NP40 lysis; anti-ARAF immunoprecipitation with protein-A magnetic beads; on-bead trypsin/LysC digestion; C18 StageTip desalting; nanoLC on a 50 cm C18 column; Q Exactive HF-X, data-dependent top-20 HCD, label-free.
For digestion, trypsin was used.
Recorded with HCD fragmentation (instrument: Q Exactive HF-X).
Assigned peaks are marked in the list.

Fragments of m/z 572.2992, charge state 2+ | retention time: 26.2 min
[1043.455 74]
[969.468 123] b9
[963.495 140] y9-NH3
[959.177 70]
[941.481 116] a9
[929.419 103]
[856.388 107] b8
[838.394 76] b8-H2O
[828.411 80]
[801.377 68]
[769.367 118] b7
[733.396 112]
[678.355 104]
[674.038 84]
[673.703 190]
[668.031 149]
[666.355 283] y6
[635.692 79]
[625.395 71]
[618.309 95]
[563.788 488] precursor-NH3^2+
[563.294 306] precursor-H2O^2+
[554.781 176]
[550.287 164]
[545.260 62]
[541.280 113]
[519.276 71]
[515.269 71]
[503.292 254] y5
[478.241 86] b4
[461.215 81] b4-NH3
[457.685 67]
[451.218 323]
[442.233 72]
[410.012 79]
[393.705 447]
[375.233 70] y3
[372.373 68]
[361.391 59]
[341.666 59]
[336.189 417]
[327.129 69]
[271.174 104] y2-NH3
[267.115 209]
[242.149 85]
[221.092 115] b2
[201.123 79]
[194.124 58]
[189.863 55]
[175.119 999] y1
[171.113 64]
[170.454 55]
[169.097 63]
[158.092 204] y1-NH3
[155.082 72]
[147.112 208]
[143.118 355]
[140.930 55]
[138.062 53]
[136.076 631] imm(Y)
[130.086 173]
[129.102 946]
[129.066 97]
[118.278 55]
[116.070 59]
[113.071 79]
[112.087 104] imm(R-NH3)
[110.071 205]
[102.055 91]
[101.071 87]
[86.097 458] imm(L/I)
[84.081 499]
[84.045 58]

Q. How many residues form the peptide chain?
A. Its length is 10 residues.

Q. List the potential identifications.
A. YGTRYGASLR (firm)

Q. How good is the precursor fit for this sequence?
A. Taking 572.2989 as the calculated m/z, the error equals +0.5 ppm.